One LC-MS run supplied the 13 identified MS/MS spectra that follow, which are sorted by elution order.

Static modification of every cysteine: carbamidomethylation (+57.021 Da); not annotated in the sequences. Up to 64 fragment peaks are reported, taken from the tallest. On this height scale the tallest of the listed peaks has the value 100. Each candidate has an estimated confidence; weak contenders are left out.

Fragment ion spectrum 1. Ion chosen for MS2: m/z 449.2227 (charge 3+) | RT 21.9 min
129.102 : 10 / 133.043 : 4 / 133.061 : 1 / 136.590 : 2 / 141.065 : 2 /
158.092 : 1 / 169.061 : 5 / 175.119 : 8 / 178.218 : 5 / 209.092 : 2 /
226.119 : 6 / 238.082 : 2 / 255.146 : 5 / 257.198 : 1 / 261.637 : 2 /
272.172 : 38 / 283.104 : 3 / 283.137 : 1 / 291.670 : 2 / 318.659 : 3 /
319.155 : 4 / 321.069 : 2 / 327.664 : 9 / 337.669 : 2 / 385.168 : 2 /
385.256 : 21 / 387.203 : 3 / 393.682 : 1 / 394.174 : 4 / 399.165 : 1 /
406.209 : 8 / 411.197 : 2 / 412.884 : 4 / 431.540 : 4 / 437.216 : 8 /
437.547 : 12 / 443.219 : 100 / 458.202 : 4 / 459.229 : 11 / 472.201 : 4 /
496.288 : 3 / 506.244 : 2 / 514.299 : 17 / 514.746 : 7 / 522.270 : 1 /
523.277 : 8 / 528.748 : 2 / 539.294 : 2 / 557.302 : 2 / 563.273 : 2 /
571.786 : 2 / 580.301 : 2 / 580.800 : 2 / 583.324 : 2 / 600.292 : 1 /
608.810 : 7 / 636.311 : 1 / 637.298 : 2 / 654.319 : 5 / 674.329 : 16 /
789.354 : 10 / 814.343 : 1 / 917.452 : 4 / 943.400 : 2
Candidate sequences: {"EGNKKDCELPR": 0.99}
Share of listed intensity explained: 76%
Precursor neutral mass: 1344.646 Da
Ions assigned: 175.119 is y1+, 272.172 is y2+, 136.590 is y2++, 385.256 is y3+, 514.299 is y4+, 674.329 is y5+, 337.669 is y5++, 789.354 is y6+, 917.452 is y7+, 459.229 is y7++, 523.277 is y8++, 580.301 is y9++, 387.203 is y9+++, 608.810 is y10++, 406.209 is y10+++, 557.302 is b5+, 158.092 is y1-NH3+, 255.146 is y2-NH3+, 496.288 is y4-H2O+, 571.786 is y9-NH3++, 600.292 is y10-NH3++, 169.061 is b2-H2O+, 283.104 is b3-H2O+, 411.197 is b4-H2O+, 539.294 is b5-H2O+, 654.319 is b6-H2O+, 327.664 is b6-H2O++, 943.400 is b8-H2O+, 472.201 is b8-H2O++, 528.748 is b9-H2O++, 443.219 is parent-H2O+++, 257.198 is int KK, 133.043 is immonium C(cam), 580.800 is y9++ iso1

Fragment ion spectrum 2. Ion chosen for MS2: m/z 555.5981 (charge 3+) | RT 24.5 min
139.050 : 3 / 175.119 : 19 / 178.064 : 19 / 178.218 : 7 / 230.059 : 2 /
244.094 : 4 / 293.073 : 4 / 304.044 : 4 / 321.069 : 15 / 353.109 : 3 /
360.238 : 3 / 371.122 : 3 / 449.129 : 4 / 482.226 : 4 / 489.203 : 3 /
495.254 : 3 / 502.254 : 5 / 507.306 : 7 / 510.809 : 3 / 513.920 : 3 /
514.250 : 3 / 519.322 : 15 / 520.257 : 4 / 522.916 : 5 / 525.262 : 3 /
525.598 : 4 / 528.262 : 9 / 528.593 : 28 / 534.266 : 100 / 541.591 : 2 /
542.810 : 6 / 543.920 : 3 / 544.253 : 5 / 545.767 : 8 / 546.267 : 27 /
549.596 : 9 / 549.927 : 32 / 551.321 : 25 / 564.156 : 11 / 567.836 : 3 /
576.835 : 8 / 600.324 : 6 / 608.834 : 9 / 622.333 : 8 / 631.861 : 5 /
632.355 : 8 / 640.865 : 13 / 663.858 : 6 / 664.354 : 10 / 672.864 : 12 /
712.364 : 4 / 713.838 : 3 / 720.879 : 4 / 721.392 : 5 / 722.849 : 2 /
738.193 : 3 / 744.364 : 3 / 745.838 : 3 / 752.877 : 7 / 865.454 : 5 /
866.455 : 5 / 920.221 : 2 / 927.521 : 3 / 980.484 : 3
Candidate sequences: {"CCQDGVTRLPM[Oxidation]RR": 0.99}
Share of listed intensity explained: 59%
Precursor neutral mass: 1663.772 Da
Ions assigned: 175.119 is y1+, 551.321 is y9++, 608.834 is y10++, 672.864 is y11++, 752.877 is y12++, 502.254 is y12+++, 321.069 is b2+, 449.129 is b3+, 564.156 is b4+, 489.203 is b8++, 745.838 is b12++, 519.322 is y9-CH4SO++, 542.810 is y9-NH3++, 576.835 is y10-CH4SO++, 600.324 is y10-NH3++, 640.865 is y11-CH4SO++, 663.858 is y11-H2O++, 664.354 is y11-NH3++, 720.879 is y12-CH4SO++, 744.364 is y12-NH3++, 293.073 is a2+, 534.266 is parent-CH4SO+++, 549.596 is parent-H2O+++, 549.927 is parent-NH3+++
Probable co-eluting peptide: QDGSVDFGRK (2+), giving 244.094 is b2+, 360.238 is y3+, 507.306 is y4+, 622.333 is y5+, 865.454 is y8+, 980.484 is y9+

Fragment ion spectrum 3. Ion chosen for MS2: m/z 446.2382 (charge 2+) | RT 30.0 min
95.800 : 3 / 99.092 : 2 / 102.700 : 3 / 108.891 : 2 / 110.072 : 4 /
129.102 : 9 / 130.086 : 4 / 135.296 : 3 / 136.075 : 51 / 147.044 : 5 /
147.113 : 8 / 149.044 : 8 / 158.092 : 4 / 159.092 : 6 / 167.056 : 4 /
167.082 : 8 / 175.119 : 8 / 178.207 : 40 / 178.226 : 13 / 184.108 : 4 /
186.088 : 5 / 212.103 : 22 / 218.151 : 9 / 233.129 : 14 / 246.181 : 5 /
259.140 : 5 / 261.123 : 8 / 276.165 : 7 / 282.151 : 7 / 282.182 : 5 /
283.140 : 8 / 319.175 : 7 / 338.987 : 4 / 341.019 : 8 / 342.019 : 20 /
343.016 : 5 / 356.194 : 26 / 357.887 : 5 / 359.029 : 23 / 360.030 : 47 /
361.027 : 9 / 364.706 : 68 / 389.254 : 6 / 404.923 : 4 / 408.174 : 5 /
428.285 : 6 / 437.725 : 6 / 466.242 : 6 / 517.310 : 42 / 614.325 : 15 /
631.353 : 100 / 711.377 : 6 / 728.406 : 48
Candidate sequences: {"YPNAGLTR": 0.99}
Share of listed intensity explained: 60%
Precursor neutral mass: 890.462 Da
Ions assigned: 175.119 is y1+, 276.165 is y2+, 389.254 is y3+, 517.310 is y5+, 631.353 is y6+, 728.406 is y7+, 364.706 is y7++, 261.123 is b2+, 158.092 is y1-NH3+, 259.140 is y2-NH3+, 614.325 is y6-NH3+, 711.377 is y7-NH3+, 356.194 is y7-NH3++, 233.129 is a2+, 437.725 is parent-NH3++, 184.108 is int PN-CO, 186.088 is int NA, 212.103 is int PN, 283.140 is int PNA, 136.075 is immonium Y

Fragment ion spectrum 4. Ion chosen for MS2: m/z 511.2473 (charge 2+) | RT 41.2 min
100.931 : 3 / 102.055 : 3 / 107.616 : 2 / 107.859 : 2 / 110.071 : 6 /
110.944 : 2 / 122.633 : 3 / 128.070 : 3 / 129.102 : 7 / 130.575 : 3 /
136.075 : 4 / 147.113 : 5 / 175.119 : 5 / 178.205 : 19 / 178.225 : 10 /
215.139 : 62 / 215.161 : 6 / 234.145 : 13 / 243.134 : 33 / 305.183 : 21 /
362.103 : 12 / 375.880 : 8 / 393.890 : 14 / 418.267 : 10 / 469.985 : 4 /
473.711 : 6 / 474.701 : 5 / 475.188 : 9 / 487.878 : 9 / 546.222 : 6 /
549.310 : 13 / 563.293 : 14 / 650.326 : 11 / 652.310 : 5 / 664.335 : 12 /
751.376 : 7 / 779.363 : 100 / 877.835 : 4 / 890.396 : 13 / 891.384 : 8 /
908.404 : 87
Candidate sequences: {"IEDDMLASK": 0.99}
Share of listed intensity explained: 72%
Protein match: Apolipoprotein B-100 (APOB, F7CEU1)
Precursor neutral mass: 1020.480 Da
Ions assigned: 147.113 is y1+, 234.145 is y2+, 305.183 is y3+, 418.267 is y4+, 549.310 is y5+, 664.335 is y6+, 779.363 is y7+, 908.404 is y8+, 243.134 is b2+, 129.102 is y1-H2O+, 890.396 is y8-H2O+, 891.384 is y8-NH3+, 215.139 is a2+, 362.103 is int DDM, 475.188 is int DDML, 102.055 is immonium E

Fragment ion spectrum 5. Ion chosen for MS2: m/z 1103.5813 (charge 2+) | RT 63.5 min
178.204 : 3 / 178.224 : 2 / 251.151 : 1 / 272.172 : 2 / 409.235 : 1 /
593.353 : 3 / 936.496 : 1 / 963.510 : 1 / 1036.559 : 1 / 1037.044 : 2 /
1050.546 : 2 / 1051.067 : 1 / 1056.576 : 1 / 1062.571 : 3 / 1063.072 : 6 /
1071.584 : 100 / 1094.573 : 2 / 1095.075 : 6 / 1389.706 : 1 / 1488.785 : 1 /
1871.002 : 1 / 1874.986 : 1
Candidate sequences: {"HLFM[Oxidation]GVVSLRSPSGEALHPR": 0.90}
Share of listed intensity explained: 85%
Precursor neutral mass: 2205.148 Da
Ions assigned: 272.172 is y2+, 409.235 is y3+, 593.353 is y5+, 963.510 is y9+, 1050.546 is y10+, 251.151 is b2+, 1389.706 is y13-NH3+, 1488.785 is y14-NH3+, 1871.002 is b18-CH4SO+, 1071.584 is parent-CH4SO++, 1094.573 is parent-H2O++, 1095.075 is parent-NH3++

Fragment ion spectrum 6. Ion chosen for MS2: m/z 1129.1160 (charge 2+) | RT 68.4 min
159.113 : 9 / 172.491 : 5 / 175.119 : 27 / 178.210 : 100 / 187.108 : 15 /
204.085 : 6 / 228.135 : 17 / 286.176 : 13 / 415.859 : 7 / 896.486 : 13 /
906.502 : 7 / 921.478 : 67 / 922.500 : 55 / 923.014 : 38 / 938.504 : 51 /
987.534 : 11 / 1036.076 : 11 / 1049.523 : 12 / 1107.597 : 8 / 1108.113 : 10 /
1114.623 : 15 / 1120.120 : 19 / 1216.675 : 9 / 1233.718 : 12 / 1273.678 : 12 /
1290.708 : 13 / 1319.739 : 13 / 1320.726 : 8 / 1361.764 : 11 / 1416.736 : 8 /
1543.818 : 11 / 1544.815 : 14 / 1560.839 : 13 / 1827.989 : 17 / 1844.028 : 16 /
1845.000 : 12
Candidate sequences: {"SVVQPSVGAAAGPVVPPCPGRVR": 0.90}
Share of listed intensity explained: 60%
Precursor neutral mass: 2256.217 Da
Ions assigned: 175.119 is y1+, 938.504 is y8+, 1290.708 is y12+, 1361.764 is y13+, 1560.839 is y16+, 1844.028 is y19+, 922.500 is y19++, 1036.076 is y21++, 187.108 is b2+, 286.176 is b3+, 896.486 is b10+, 1319.739 is b15+, 921.478 is y8-NH3+, 1216.675 is y11-NH3+, 1273.678 is y12-NH3+, 1543.818 is y16-NH3+, 159.113 is a2+, 1120.120 is parent-H2O++, 228.135 is int VQ, 1544.815 is y16-NH3+ iso1

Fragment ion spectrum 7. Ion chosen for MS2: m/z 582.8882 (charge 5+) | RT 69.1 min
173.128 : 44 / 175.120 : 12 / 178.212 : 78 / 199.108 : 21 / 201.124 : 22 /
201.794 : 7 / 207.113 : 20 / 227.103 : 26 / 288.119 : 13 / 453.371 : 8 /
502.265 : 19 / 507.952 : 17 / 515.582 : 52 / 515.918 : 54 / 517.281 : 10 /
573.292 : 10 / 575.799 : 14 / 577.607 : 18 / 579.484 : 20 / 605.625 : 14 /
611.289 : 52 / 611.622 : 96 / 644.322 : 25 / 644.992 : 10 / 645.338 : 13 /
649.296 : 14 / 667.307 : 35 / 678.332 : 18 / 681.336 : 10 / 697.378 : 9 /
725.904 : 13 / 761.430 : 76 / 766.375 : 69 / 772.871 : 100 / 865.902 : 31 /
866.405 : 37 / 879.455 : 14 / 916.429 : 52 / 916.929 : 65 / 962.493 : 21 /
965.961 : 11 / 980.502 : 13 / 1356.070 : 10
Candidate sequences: {"AEEHTVVLTVTGEPCHFPFQYHRR": 0.90}
Share of listed intensity explained: 75%
Precursor neutral mass: 2909.405 Da
Ions assigned: 175.120 is y1+, 502.265 is y7++, 575.799 is y8++, 644.322 is y9++, 772.871 is y11++, 515.582 is y11+++, 865.902 is y13++, 577.607 is y13+++, 916.429 is y14++, 611.289 is y14+++, 965.961 is y15++, 667.307 is b6+, 766.375 is b7+, 879.455 is b8+, 980.502 is b9+, 649.296 is b6-H2O+, 962.493 is b9-H2O+, 579.484 is parent-NH3^5, 173.128 is int TV-CO, 199.108 is int EP-CO, 201.124 is int TV, 227.103 is int EP, 288.119 is int TGE, 515.918 is y11+++ iso1, 611.622 is y14+++ iso1, 866.405 is y13++ iso1, 916.929 is y14++ iso1

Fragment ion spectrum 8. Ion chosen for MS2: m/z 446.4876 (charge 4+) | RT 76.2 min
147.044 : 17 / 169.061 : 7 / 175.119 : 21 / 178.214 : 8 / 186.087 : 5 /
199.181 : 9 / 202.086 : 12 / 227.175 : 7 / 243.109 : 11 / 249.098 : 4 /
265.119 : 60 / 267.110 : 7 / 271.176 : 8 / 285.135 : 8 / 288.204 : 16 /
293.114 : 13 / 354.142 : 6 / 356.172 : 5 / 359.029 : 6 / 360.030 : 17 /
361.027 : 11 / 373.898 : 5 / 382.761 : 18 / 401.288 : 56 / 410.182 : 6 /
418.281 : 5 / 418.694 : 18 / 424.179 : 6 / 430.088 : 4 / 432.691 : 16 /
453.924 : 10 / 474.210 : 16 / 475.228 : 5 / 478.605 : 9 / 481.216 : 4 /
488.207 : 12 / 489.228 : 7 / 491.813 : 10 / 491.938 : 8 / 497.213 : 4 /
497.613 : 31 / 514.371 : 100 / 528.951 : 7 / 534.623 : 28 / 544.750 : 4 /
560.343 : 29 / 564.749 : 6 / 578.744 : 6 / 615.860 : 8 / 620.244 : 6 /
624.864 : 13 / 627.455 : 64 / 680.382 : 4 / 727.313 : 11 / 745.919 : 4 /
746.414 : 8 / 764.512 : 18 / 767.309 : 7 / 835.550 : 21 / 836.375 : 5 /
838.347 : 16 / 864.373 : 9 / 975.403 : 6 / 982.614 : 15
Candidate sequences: {"YEGGQEHFAHLLILR": 0.99}
Share of listed intensity explained: 65%
Precursor neutral mass: 1781.921 Da
Ions assigned: 175.119 is y1+, 288.204 is y2+, 401.288 is y3+, 514.371 is y4+, 627.455 is y5+, 764.512 is y6+, 382.761 is y6++, 835.550 is y7+, 418.281 is y7++, 982.614 is y8+, 491.813 is y8++, 560.343 is y9++, 373.898 is y9+++, 624.864 is y10++, 478.605 is y12+++, 745.919 is y13++, 497.613 is y13+++, 293.114 is b2+, 578.744 is b10++, 271.176 is y2-NH3+, 615.860 is y10-H2O++, 680.382 is y11-NH3++, 265.119 is a2+, 186.087 is int GQ, 199.181 is int LL-CO, 227.175 is int LL, 243.109 is int GGQ, 249.098 is int EH-H2O, 267.110 is int EH, 285.135 is int HF, 356.172 is int HFA

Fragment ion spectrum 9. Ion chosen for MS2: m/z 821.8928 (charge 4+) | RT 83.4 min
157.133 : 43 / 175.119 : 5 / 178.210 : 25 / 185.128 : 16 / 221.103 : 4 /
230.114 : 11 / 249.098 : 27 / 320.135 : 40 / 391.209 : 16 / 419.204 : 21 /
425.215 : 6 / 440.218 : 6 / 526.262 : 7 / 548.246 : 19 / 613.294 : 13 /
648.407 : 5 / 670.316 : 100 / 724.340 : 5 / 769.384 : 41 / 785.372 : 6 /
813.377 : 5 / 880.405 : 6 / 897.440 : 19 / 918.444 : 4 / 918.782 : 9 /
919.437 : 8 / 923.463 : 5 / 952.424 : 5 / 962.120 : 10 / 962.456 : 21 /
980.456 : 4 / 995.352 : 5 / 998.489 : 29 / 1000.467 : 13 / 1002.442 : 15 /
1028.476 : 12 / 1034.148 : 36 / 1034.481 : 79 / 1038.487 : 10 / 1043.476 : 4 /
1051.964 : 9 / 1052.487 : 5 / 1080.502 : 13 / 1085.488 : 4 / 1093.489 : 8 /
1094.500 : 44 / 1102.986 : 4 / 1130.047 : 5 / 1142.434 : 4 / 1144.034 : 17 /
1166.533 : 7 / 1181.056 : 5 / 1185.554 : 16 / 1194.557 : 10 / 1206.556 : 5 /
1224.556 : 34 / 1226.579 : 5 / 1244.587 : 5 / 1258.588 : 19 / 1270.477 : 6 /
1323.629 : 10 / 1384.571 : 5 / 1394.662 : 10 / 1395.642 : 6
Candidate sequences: {"ALTDMQQMRMELERPGGNEVTQVGSTSYR": 0.99}
Share of listed intensity explained: 61%
Precursor neutral mass: 3283.542 Da
Ions assigned: 175.119 is y1+, 425.215 is y3+, 526.262 is y4+, 613.294 is y5+, 670.316 is y6+, 769.384 is y7+, 897.440 is y8+, 998.489 is y9+, 918.444 is y24+++, 962.120 is y25+++, 1000.467 is y26+++, 1034.148 is y27+++, 185.128 is b2+, 1094.500 is b19++, 1144.034 is b20++, 1194.557 is b21++, 1258.588 is b22++, 440.218 is y8-H2O++, 1323.629 is y12-NH3+, 1085.488 is b19-H2O++, 1185.554 is b21-H2O++, 157.133 is a2+, 230.114 is int TQ, 918.782 is y24+++ iso1, 962.456 is y25+++ iso1, 1034.481 is y27+++ iso1

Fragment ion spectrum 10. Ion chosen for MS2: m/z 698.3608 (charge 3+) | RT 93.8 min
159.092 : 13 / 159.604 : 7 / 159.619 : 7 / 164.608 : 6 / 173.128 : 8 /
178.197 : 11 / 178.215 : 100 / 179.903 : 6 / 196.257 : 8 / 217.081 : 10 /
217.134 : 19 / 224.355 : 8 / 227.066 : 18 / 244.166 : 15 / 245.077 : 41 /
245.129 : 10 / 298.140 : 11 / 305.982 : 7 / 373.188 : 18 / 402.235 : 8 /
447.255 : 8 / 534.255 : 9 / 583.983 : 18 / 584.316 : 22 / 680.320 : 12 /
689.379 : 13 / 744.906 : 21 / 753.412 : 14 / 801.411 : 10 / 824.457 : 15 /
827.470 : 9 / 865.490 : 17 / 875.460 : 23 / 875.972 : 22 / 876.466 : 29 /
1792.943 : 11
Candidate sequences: {"EDVPFQGVQDLHVQVSAPK": 0.90}
Share of listed intensity explained: 33%
Protein match: Complement C3 (LOC714514, A0A5F7ZKP5)
Precursor neutral mass: 2092.061 Da
Ions assigned: 244.166 is y2+, 402.235 is y4+, 865.490 is y8+, 689.379 is y13++, 753.412 is y14++, 583.983 is y16+++, 245.077 is b2+, 227.066 is b2-H2O+, 217.081 is a2+, 373.188 is int PFQ, 584.316 is y16+++ iso1

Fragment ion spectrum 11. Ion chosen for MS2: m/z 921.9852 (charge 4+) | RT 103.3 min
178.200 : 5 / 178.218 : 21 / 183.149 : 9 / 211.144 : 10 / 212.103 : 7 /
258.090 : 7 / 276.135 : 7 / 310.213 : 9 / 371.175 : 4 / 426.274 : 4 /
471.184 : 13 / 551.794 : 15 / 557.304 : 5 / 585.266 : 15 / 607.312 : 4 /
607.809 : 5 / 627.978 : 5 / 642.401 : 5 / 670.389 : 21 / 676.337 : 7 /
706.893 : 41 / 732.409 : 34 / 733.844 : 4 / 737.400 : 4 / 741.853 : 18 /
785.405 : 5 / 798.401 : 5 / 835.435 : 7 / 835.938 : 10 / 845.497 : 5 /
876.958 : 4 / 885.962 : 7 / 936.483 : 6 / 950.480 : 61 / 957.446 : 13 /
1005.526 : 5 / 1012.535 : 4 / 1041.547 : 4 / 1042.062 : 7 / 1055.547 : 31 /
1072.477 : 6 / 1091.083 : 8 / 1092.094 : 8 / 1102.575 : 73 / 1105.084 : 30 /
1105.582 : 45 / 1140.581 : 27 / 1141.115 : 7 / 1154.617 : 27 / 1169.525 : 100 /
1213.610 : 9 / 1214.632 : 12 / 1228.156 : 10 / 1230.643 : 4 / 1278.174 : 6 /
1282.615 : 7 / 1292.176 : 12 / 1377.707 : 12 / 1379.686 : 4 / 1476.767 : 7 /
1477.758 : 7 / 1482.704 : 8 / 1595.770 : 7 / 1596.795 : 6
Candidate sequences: {"VRSVLRPSQFGGQPCTEPLVVFQPCIPSKLCK": 0.90}
Share of listed intensity explained: 58%
Precursor neutral mass: 3683.912 Da
Ions assigned: 732.409 is y6+, 845.497 is y7+, 1005.526 is y8+, 1102.575 is y9+, 551.794 is y9++, 1230.643 is y10+, 1377.707 is y11+, 1476.767 is y12+, 706.893 is b13++, 835.435 is b15++, 885.962 is b16++, 950.480 is b17++, 1055.547 is b19++, 1105.084 is b20++, 1154.617 is b21++, 1228.156 is b22++, 1292.176 is b23++, 1213.610 is y10-NH3+, 607.312 is y10-NH3++, 876.958 is b16-H2O++, 183.149 is int PL-CO, 211.144 is int PL, 258.090 is int PC, 276.135 is int QF, 310.213 is int PLV, 371.175 is int PCI, 426.274 is int IPSK, 607.809 is y10-NH3++ iso1, 835.938 is b15++ iso1, 1105.582 is b20++ iso1, 1477.758 is y12+ iso1
Probable co-eluting peptide: GRTLEIPGNSDPNMIPDGDFNSYVR (3+), giving 557.304 is b5+, 670.389 is b6+, 957.446 is y8+, 1072.477 is y9+, 1169.525 is y10+, 1282.615 is y11+, 1482.704 is b14+

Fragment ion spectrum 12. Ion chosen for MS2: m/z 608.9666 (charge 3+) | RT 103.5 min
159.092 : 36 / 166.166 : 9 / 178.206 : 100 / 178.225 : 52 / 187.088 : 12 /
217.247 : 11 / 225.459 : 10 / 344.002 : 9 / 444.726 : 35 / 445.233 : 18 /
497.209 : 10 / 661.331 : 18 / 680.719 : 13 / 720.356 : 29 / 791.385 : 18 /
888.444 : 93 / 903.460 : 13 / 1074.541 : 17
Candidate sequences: {"ETFLM[Oxidation]LWPADGDASKK": 0.90}
Share of listed intensity explained: 45%
Precursor neutral mass: 1823.878 Da
Ions assigned: 720.356 is y7+, 791.385 is y8+, 888.444 is y9+, 444.726 is y9++, 1074.541 is y10+, 159.092 is immonium W

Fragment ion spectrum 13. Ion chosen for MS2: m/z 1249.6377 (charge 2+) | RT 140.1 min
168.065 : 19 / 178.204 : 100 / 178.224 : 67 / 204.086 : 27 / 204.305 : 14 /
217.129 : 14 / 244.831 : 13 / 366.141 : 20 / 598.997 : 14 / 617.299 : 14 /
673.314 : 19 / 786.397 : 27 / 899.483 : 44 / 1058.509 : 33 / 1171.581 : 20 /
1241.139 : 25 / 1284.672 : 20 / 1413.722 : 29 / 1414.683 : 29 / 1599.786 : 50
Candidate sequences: {"SVGGKEDLIWELLNQAQEHFGK": 0.90}
Share of listed intensity explained: 47%
Precursor neutral mass: 2497.261 Da
Ions assigned: 617.299 is y5+, 1058.509 is y9+, 1171.581 is y10+, 1284.672 is y11+, 1413.722 is y12+, 1599.786 is y13+, 673.314 is b7+, 786.397 is b8+, 899.483 is b9+, 1241.139 is parent-NH3++

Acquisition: The sample was sourced from Macaca mulatta. Conditions of this sample: material: depleted plasma; health: cortical injury of primary motor cortex; time: 14 days after injury (before second infusion). The digest was prepared with trypsin. For these measurements the instrument was Orbitrap Fusion Lumos and fragmentation was done by HCD.